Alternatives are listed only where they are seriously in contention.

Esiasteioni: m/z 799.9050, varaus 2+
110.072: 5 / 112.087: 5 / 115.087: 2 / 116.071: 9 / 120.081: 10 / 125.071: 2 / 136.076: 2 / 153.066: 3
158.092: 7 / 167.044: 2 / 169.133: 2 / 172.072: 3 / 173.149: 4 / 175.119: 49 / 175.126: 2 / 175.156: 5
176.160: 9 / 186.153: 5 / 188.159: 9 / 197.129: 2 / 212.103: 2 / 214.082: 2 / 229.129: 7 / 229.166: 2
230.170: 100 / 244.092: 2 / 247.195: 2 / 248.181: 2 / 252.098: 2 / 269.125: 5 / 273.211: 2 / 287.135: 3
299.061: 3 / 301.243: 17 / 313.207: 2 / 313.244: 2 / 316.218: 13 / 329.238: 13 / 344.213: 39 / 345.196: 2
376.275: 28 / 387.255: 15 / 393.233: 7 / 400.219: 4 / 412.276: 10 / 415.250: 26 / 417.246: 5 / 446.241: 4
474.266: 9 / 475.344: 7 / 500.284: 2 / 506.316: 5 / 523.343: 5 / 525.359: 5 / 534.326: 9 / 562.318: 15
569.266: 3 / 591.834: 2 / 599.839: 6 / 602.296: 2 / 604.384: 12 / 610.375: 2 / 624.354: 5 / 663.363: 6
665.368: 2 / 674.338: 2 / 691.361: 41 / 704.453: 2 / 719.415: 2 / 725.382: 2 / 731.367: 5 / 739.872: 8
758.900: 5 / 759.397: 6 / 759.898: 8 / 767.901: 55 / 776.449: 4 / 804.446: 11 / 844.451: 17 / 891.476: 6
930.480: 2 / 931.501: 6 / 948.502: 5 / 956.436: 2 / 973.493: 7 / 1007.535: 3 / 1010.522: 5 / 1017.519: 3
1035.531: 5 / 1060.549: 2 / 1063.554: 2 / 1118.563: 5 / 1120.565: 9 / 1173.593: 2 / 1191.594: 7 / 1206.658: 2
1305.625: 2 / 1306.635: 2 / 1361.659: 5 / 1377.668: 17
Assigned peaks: 112.087 -> Imm-R-NH3; 120.081 -> Imm-F; 158.092 -> y1-NH3; 175.119 -> y1; 230.170 -> cleaved tag; 287.135 -> y2-NH3; 316.218 -> a1; 344.213 -> b1; 387.255 -> a2; 400.219 -> y3-NH3; 415.250 -> b2; 417.246 -> y3; 500.284 -> y4-CH4SO; 534.326 -> a3; 562.318 -> b3; 663.363 -> a4; 674.338 -> b4-NH3; 691.361 -> b4; 731.367 -> y7-CH4SO; 776.449 -> a5; 804.446 -> b5; 844.451 -> y8-CH4SO; 891.476 -> b6; 930.480 -> b7-H2O; 948.502 -> b7; 973.493 -> y9-CH4SO; 1007.535 -> a8; 1017.519 -> b8-H2O; 1035.531 -> b8; 1118.563 -> b9-CH4SO; 1120.565 -> y10-CH4SO; 1191.594 -> y11-CH4SO
Putative peptide: (tmt)-NAFEISGSM(ox)IER, probability 0.99
PTMs: a TMT 6/10/11-plex tag on the N-terminus and oxidation on M9
Molecular formula: C65[13C]4H112N17[15N]O23S
Precursor error: -1.2 ppm
Bonds covered: 10 of 11
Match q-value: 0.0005
Measured neutral mass: 1597.795 Da
Order taken from the database: I10-E11

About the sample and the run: Sample: Mus musculus. Cleaved with trypsin. Recorded with HCD fragmentation (instrument: Q Exactive).